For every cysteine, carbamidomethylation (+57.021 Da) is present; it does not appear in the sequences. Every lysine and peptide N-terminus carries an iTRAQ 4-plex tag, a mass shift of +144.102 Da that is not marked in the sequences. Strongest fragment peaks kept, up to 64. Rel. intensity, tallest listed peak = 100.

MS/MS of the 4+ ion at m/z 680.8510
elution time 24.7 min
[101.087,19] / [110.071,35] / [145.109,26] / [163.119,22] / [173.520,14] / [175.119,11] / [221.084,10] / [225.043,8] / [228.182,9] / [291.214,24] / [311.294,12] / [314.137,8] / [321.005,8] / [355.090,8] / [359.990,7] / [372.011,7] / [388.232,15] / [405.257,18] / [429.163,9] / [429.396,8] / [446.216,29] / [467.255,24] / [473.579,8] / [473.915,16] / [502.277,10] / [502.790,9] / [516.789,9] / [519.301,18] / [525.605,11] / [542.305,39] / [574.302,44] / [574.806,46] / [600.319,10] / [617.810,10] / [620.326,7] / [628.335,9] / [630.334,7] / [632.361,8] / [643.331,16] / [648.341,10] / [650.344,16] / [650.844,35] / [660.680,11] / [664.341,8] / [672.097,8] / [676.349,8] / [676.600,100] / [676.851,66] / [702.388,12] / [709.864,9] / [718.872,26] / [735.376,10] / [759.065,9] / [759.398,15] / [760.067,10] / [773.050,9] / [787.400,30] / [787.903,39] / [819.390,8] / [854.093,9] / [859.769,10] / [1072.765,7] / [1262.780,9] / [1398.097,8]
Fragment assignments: 110.07 (imm(H)) | 145.11 (intact tag) | 291.21 (y1) | 388.23 (y2-NH3) | 405.26 (y2) | 446.22 (b2) | 467.26 (b5^2+) | 502.28 (y3-NH3) | 516.79 (b6^2+) | 519.30 (y3) | 542.31 (y6^2+) | 574.30 (b7^2+) | 574.81 (b7^2+ 13C) | 630.33 (y4-H2O) | 648.34 (y4) | 650.34 (y8^2+) | 676.35 (prec-H2O^4+) | 676.60 (prec-NH3^4+) | 676.85 (prec-NH3^4+ 13C) | 709.86 (y9-H2O^2+) | 718.87 (y9^2+) | 759.07 (y15^3+) | 759.40 (y15^3+ 13C) | 787.40 (y10^2+) | 787.90 (y10^2+ 13C)
Proposed sequence: WDTNKVDHHTDKYENNK
Confidence: secure, 99%
Lower-ranked matches: none close
Monoisotopic mass: 2719.3801 Da
Intensity explained: 62%
Bonds covered: 11 of 16
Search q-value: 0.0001
Organism: Homo sapiens
Stretches of unproven order: W1-D2, T3-K5, T10-D11, K12-Y13

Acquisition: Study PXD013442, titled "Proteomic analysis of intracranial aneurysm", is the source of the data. Sample source (organism): Homo sapiens. Experimental condition: material: brain vessel tissue; groups in itraq mix: control and three intracranial aneurysm subgroups (pooled). Proteolysis was carried out with trypsin. MS/MS on LTQ Orbitrap, fragmentation by HCD.